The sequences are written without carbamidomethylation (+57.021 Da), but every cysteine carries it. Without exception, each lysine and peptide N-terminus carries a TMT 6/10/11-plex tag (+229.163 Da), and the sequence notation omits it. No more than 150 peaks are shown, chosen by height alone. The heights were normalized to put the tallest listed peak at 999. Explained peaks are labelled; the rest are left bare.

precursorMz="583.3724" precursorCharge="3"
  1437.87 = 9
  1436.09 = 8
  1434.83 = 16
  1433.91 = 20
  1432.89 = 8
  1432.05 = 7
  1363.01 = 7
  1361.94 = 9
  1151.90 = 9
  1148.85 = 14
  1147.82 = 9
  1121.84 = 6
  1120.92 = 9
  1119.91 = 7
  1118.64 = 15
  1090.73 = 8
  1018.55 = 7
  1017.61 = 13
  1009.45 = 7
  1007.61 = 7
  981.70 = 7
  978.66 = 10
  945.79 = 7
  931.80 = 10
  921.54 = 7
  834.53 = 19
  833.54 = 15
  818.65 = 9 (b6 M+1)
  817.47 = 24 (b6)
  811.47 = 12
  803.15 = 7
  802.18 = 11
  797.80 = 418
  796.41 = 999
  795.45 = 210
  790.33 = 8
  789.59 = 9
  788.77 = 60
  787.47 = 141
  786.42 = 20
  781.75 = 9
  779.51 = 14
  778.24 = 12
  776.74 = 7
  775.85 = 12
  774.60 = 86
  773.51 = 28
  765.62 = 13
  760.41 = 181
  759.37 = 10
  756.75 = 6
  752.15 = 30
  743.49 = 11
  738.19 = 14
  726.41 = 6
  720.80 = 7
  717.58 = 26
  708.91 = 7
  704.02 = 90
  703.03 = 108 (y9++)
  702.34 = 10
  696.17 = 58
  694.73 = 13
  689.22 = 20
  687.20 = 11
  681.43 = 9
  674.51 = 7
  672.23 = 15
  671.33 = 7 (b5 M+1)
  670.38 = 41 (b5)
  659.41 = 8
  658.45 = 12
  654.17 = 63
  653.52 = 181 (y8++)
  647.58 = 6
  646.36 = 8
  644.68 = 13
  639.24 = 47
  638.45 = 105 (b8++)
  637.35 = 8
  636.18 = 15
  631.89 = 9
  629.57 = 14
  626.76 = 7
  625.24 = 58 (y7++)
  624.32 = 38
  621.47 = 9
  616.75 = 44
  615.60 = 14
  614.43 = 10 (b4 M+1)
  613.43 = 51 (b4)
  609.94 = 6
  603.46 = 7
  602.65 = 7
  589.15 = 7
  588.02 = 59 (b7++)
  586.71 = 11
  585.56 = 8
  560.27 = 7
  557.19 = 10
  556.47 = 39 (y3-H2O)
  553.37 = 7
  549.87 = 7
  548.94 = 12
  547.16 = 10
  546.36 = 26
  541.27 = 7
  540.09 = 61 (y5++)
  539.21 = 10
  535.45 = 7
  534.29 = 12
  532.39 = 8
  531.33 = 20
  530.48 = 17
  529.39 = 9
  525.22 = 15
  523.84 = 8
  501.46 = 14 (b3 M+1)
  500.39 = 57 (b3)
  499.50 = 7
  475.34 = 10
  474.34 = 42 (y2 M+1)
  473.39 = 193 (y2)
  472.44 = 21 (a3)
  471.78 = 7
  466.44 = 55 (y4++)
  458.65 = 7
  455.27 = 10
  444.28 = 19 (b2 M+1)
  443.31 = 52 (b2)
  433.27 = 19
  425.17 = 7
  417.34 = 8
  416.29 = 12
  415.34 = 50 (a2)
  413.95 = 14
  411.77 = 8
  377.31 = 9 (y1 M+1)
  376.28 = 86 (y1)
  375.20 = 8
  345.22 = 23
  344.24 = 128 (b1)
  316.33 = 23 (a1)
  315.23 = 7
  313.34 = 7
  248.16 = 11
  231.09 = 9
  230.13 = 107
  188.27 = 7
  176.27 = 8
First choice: NVGLGFKTPK
Reliability: confident, 99%
PTMs: only the fixed ones
Molecular formula: C73[13C]12H141N16[15N]3O19
Explained intensity: 29%
Cleavages seen: 9 of 9
Order not shown by the fragments: none

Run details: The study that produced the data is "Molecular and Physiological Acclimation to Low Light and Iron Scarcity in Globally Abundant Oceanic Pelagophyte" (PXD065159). Sample species: Pelagomonas calceolata. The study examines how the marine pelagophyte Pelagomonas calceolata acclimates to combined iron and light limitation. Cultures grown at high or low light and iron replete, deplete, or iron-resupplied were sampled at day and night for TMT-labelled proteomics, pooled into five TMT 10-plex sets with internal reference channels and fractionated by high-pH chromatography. Sample details: strain: CCMP1756; material: cells; medium: Aquil synthetic seawater; mixed conditions: iron replete, deplete and resupply at high and low light, day and night, plus pooled reference; fraction: 3. Protease: trypsin. Spectra were acquired by CID fragmentation; the instrument was LTQ Orbitrap Velos. Fragments were measured at unit resolution, so match them within 0.5 m/z.